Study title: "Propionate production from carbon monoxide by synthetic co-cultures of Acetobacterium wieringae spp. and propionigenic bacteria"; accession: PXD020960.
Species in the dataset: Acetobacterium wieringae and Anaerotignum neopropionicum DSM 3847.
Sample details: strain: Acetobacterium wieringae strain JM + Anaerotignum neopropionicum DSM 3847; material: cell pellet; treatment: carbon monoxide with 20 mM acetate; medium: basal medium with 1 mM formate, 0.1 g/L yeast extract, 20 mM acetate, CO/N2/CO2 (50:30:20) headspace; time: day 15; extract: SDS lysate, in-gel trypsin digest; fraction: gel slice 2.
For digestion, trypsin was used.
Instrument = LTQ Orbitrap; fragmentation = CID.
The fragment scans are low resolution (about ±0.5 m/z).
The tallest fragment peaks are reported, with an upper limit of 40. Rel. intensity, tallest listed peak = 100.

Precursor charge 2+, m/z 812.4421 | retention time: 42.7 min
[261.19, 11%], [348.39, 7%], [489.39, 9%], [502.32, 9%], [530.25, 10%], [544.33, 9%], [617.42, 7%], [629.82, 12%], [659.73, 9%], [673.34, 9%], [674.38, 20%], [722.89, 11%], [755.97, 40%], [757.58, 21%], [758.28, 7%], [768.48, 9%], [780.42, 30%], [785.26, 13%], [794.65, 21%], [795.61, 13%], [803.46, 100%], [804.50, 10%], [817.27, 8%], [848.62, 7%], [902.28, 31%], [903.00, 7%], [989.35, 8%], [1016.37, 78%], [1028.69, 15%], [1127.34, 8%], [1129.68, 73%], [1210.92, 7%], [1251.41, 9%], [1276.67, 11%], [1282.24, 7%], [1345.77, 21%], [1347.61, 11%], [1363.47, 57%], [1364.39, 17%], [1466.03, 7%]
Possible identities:
* LM[+15.9949]SFLNVETAEIIK	0.99
Mods: oxidation on M2
Error: +6.6 ppm
Intensity explained: 55%
Source protein: R-phenyllactate dehydratase subunit alpha (fldB, A0A136WE19)
Measured neutral mass: 1622.870 Da
Stretches of unproven order: V7-E8, T9-A10, I12-K14
Marked peaks:
| m/z | ion |
|---|---|
| 261.19 | b2 |
| 502.32 | y4 |
| 629.82 | y11-H2O²⁺ |
| 673.34 | y12-H2O²⁺ |
| 674.38 | y6 |
| 755.97 | y13²⁺ |
| 785.26 | y7-H2O |
| 902.28 | y8 |
| 1016.37 | y9 |
| 1129.68 | y10 |
| 1251.41 | b11 |
| 1276.67 | y11 |
| 1345.77 | y12-H2O |
| 1347.61 | b12-NH3 |
| 1363.47 | y12 |
| 1364.39 | y12+i |